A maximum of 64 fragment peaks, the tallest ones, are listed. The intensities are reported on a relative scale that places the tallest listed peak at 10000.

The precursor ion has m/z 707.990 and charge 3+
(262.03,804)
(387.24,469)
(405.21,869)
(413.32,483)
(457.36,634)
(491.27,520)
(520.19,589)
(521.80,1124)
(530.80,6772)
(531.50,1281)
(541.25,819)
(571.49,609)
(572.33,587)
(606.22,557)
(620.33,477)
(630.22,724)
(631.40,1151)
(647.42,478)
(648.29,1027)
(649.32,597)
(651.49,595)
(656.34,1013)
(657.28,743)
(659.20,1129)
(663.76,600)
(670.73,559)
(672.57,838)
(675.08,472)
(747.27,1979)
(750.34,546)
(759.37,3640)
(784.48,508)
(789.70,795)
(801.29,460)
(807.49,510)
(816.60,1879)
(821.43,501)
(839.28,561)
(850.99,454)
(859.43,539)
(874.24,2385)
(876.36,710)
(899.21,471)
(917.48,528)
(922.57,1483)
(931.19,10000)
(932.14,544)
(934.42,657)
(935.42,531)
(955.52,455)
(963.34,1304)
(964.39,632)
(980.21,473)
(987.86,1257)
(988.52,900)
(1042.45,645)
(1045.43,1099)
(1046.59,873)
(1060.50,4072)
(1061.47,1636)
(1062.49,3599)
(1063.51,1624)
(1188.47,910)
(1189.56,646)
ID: FNNDDSKIGAPSEVQDEKE - 99%
PTMs: none
Chemical formula: C88H136N24O37
Share of listed intensity explained: 73%
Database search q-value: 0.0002
From protein: Maintenance of telomere capping protein 1 (SPCC1322.09, O94548)
Protein's organism: Schizosaccharomyces pombe
Order taken from the database: F1-N2, S6-K7, G9-A10, E17-E19
Matched peaks: 262.03 -> b2 | 387.24 -> y3-H2O | 405.21 -> y3 | 491.27 -> b4 | 520.19 -> y4 | 521.80 -> y9-H2O^2+ | 530.80 -> y9^2+ | 606.22 -> b5 | 630.22 -> y5-H2O | 648.29 -> y5 | 651.49 -> y12^2+ | 659.20 -> y18^3+ or b18^3+ | 747.27 -> y6 | 759.37 -> y14^2+ | 816.60 -> y15^2+ | 821.43 -> b7 | 874.24 -> y16^2+ | 876.36 -> y7 | 917.48 -> b8-NH3 | 931.19 -> y17^2+ | 934.42 -> b8 | 963.34 -> y8 | 964.39 -> y8 M+1 | 987.86 -> y18^2+ or b18^2+ | 1042.45 -> y9-H2O | 1045.43 -> b10-NH3 | 1046.59 -> b10-NH3 M+1 | 1060.50 -> y9 | 1061.47 -> y9 M+1 | 1062.49 -> b10 | 1063.51 -> b10 M+1 | 1188.47 -> y11 | 1189.56 -> y11 M+1

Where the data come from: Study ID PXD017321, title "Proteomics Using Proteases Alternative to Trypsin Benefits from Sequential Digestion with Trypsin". This one is from Schizosaccharomyces pombe OY26. Sample conditions: strain: oy26; material: whole cell lysate; extract: in-gel digest with GluC. Protein digestion was performed with Glu-C. MS/MS on LTQ Orbitrap Elite, fragmentation by CID. Fragment tolerance: 0.5 m/z.